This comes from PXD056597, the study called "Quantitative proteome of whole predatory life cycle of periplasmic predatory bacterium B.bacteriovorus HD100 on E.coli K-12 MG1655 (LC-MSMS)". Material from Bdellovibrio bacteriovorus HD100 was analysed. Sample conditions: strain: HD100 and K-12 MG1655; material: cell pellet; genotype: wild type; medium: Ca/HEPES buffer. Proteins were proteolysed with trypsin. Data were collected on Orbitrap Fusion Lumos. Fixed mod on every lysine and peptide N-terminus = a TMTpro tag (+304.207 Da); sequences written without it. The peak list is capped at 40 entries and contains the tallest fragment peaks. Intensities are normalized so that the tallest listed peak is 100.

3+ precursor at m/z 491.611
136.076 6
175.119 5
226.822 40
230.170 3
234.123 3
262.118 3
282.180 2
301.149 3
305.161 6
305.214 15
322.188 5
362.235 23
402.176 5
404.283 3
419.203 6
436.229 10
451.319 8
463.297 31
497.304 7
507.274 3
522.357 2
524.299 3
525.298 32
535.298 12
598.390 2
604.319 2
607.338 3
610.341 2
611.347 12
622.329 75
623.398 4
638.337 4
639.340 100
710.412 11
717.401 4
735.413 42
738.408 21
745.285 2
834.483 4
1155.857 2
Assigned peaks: imm Y at 136.076; y1 at 175.119; NF-CO internal at 234.123; NF internal at 262.118; SVN internal at 301.149; y2-NH3 at 305.161; tag ion at 305.214; y2 at 322.188; b1 at 362.235; y3-NH3 at 419.203; y3 at 436.229; a2 at 497.304; b2 at 525.298; y4 at 535.298; y5-H2O at 604.319; a3 at 611.347; y5 at 622.329; b3 at 639.340; a4 at 710.412; y6-H2O at 717.401; y6 at 735.413; b4 at 738.408; y7 at 834.483
Likeliest peptide: GYNVLSVNFR
Estimated confidence: confident, 99%